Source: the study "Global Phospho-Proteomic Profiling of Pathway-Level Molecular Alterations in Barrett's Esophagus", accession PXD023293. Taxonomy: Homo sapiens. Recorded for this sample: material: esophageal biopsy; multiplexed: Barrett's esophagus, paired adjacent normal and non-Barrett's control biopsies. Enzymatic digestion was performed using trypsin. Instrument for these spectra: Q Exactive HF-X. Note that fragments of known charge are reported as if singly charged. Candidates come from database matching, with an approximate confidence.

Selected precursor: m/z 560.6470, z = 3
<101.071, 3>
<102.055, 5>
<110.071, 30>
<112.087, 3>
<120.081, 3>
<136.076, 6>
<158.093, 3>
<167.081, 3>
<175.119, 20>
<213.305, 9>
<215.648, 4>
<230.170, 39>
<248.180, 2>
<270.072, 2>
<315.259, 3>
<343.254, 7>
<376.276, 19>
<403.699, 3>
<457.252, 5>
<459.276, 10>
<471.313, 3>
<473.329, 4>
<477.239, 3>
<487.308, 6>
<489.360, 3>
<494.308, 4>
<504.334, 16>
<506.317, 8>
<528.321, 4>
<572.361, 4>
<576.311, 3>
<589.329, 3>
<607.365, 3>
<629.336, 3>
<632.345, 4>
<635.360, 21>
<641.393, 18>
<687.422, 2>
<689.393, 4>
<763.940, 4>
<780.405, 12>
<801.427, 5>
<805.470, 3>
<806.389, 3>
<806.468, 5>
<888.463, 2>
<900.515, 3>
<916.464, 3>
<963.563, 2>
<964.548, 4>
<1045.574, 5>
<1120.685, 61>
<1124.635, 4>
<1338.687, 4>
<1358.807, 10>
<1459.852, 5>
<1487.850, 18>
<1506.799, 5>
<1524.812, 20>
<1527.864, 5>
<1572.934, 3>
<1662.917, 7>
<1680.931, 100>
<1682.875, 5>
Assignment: [TMT6plex]-LYEIGAGTSEVRR, 90%
Calculated monoisotopic mass: 1678.9205 Da
Bonds covered: 6 of 12
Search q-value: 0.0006
From protein: Isovaleryl-CoA dehydrogenase, mitochondrial (IVD, P26440)
Species: Homo sapiens
Order taken from the database: I4-G5, A6-E10, V11-R12
Ions assigned:
<101.071, 3> "unknown"
<102.055, 5> "immonium E"
<110.071, 30> "unknown"
<112.087, 3> "immonium R-17"
<120.081, 3> "unknown"
<136.076, 6> "immonium Y"
<158.093, 3> "y1-17"
<167.081, 3> "unknown"
<175.119, 20> "y1"
<213.305, 9> "unknown"
<215.648, 4> "y3^2"
<230.170, 39> "tag ion"
<248.180, 2> "unknown"
<270.072, 2> "unknown"
<315.259, 3> "a1"
<343.254, 7> "b1"
<376.276, 19> "unknown"
<403.699, 3> "unknown"
<457.252, 5> "unknown"
<459.276, 10> "unknown"
<471.313, 3> "unknown"
<473.329, 4> "unknown"
<477.239, 3> "unknown"
<487.308, 6> "unknown"
<489.360, 3> "unknown"
<494.308, 4> "unknown"
<504.334, 16> "unknown"
<506.317, 8> "b2"
<528.321, 4> "unknown"
<572.361, 4> "unknown"
<576.311, 3> "unknown"
<589.329, 3> "unknown"
<607.365, 3> "a3"
<629.336, 3> "y5-17"
<632.345, 4> "unknown"
<635.360, 21> "b3"
<641.393, 18> "unknown"
<687.422, 2> "unknown"
<689.393, 4> "unknown"
<763.940, 4> "unknown"
<780.405, 12> "unknown"
<801.427, 5> "unknown"
<805.470, 3> "b5"
<806.389, 3> "unknown"
<806.468, 5> "unknown"
<888.463, 2> "unknown"
<900.515, 3> "unknown"
<916.464, 3> "unknown"
<963.563, 2> "unknown"
<964.548, 4> "unknown"
<1045.574, 5> "y10"
<1120.685, 61> "unknown"
<1124.635, 4> "unknown"
<1338.687, 4> "unknown"
<1358.807, 10> "unknown"
<1459.852, 5> "unknown"
<1487.850, 18> "unknown"
<1506.799, 5> "unknown"
<1524.812, 20> "unknown"
<1527.864, 5> "unknown"
<1572.934, 3> "unknown"
<1662.917, 7> "unknown"
<1680.931, 100> "unknown"
<1682.875, 5> "unknown"